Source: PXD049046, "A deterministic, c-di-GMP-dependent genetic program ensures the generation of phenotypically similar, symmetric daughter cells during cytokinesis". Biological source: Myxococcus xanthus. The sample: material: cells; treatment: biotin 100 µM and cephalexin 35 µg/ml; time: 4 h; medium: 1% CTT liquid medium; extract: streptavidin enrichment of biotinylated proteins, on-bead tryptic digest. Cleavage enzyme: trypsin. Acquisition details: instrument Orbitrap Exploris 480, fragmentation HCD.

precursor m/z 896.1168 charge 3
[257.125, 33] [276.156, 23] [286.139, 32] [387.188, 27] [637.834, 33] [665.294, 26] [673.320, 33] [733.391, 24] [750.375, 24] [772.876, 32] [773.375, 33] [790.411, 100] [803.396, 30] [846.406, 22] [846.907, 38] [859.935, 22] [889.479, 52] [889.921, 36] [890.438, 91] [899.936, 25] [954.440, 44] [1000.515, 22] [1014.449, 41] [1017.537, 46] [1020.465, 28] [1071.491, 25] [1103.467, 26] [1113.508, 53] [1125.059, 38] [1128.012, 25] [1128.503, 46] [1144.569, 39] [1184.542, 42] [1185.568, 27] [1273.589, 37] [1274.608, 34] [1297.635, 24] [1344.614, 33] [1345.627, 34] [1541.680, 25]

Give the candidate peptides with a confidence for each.
- ANAAAHEWYVAIDEKQVGPFNVEK - 99%

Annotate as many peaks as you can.
257.13: b3, 276.16: y2, 387.19: y7-17^2, 637.83: y11^2, 665.29: b7, 733.39: y6, 773.38: y7-17, 790.41: y7, 889.48: y8, 890.44: precursor-17^3, 1000.52: y9-17, 1014.45: b9, 1017.54: y9, 1113.51: b10, 1144.57: y19^2, 1184.54: b11, 1297.64: b12, 1541.68: b14

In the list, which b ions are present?
b3, b7, b9, b10, b11, b12 and b14.

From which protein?
Adventurous gliding motility protein GltJ (gltJ, A0ABF7PKW3), residues 145 to 168; number of other genes with the same peptide: 1.

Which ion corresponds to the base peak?
Ion: y7. m/z: 790.411. Corresponds to the last 7 residues (GPFNVEK), charge 1+.